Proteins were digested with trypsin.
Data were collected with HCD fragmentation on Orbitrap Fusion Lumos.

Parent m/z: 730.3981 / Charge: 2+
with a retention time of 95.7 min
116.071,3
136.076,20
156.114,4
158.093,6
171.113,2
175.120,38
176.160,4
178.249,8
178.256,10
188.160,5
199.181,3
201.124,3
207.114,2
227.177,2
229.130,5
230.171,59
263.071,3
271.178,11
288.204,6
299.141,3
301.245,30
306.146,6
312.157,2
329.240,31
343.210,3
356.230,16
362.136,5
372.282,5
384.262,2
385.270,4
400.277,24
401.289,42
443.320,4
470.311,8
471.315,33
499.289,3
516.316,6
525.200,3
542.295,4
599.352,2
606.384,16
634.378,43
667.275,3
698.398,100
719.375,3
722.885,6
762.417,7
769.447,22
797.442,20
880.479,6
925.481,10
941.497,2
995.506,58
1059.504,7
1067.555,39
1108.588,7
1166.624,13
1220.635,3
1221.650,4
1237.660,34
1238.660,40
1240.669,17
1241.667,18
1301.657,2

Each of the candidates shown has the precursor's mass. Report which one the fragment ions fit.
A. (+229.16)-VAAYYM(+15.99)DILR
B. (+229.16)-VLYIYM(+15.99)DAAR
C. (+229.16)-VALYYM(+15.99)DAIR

Answer: A

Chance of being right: 99%
Peaks accounted for: 136.08 immonium Y, 158.09 y1-NH3, 175.12 y1, 230.17 cleaved tag, 271.18 y2-NH3, 288.20 y2, 301.25 a1, 306.15 int(AAY), 329.24 b1, 372.28 a2, 384.26 y3-NH3, 400.28 b2, 401.29 y3, 443.32 a3, 471.32 b3, 499.29 y4-NH3, 516.32 y4, 599.35 y5-CH4SO, 606.38 a4, 634.38 b4, 698.40 parent-CH4SO²⁺, 762.42 y6-CH4SO, 769.45 a5, 797.44 b5, 880.48 b6-CH4SO, 925.48 y7-CH4SO, 995.51 b7-CH4SO, 1059.50 b7, 1067.56 y9-CH4SO, 1108.59 b8-CH4SO